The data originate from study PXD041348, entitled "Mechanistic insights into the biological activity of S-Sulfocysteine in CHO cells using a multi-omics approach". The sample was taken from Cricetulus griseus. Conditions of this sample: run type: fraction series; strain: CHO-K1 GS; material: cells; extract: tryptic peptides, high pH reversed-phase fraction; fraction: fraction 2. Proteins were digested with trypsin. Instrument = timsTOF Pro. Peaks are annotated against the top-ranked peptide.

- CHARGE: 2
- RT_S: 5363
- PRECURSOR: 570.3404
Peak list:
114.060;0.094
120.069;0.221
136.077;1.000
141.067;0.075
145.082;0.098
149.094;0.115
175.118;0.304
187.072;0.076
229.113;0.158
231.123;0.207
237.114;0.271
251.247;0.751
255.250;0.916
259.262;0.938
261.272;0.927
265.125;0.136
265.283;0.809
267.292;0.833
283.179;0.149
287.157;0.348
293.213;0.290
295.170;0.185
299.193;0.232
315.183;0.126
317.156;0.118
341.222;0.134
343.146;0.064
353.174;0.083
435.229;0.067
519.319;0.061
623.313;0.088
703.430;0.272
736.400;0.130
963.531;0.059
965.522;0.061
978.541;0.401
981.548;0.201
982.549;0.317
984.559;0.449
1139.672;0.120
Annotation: 175.12 y1 | 623.31 y5 | 736.40 y6 | 703.43 b4 | 1139.67 precursor | 136.08 Imm-Y
Ranked matches: {"(+304.21)-VLGEYVR": "very strong, 98%"}
Modifications: a TMTpro tag on the N-terminus
Chemical formula: C46[13C]7H87N11[15N]2O14
Monoisotopic mass: 1138.6671 Da
Explained intensity: 16%
Cleavages seen: 4 of 6
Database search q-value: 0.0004